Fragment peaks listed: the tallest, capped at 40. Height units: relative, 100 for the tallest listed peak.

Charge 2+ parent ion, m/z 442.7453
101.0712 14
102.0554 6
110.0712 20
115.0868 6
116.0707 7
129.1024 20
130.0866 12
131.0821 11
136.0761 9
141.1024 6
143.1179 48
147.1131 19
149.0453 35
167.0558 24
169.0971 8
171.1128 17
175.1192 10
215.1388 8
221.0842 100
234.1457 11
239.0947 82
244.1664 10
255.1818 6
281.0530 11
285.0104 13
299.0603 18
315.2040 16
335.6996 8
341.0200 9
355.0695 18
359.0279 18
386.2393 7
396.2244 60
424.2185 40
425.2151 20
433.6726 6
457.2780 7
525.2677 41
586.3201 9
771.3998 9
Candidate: LGQEAAPAK (0.99)
Molecular formula: C38H65N11O13; Share of listed intensity explained: 23%; Cleavages seen: 7 of 8; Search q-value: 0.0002
Peak annotations:
- a2, 143.1179
- y1-18, 129.1024
- y1, 147.1131
- b2, 171.1128
- y3, 315.2040
- Imm-Q, 101.0712
- y1-17, 130.0866
- y6, 586.3201
- y8, 771.3998
- y4, 386.2393
- y5, 457.2780
- Imm-E, 102.0554

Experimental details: The peptides result from digestion with trypsin. Instrument = Orbitrap Exploris 240; fragmentation = HCD.